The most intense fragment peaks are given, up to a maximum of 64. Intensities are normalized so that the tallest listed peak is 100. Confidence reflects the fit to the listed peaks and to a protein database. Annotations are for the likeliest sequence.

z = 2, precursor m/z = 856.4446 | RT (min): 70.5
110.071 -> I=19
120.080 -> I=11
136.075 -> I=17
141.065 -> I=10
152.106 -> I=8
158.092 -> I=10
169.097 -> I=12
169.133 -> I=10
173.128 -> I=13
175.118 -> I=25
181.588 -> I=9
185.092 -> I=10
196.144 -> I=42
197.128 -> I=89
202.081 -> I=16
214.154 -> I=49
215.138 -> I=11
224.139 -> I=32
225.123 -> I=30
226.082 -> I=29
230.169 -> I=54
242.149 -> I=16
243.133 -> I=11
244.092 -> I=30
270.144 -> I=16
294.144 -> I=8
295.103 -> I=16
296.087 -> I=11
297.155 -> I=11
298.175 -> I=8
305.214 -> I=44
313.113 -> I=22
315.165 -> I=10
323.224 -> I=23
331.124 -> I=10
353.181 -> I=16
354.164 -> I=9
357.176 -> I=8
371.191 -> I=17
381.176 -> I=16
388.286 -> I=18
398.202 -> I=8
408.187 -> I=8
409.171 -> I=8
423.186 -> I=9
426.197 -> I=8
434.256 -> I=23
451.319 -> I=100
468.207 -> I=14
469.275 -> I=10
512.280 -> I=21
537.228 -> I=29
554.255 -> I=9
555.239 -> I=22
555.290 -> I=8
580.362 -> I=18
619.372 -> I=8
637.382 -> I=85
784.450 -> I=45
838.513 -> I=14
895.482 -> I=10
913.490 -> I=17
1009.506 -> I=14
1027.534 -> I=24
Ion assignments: 120.080 = immonium F, 214.154 = a2, 224.139 = b2-H2O, 225.123 = b2-NH3, 242.149 = b2, 297.155 = int. NSL-H2O, 305.214 = whole tag, 313.113 = int. ENS-H2O, 315.165 = int. NSL, 331.124 = int. ENS, 353.181 = b3-H2O, 354.164 = b3-NH3, 357.176 = int. LEN, 371.191 = b3, 451.319 = y1, 468.207 = b4-NH3, 554.255 = b5-H2O, 555.239 = b5-NH3, 580.362 = y2, 619.372 = y3-H2O, 637.382 = y3, 784.450 = y4, 895.482 = y5-H2O, 913.490 = y5, 1027.534 = y6
Putative peptide: QLENSLNEFGEK[TMTpro]
Assignment confidence: 0.99
Modifications: a TMTpro tag on K12 | Calculated monoisotopic mass: 1710.8749 Da | Backbone bonds with an ion: 8 of 11 | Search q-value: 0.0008 | Protein match: Threonine--tRNA ligase 1, cytoplasmic (Tars1, Q9D0R2) | Location: 517-528 | Neutral mass: 1710.875 Da | Order taken from the database: Q1-L2, N4-L6

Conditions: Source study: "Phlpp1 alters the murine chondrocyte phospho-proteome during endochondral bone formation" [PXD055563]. This sample is of Mus musculus origin. The protease here was trypsin. The spectra were recorded on Orbitrap Fusion Lumos.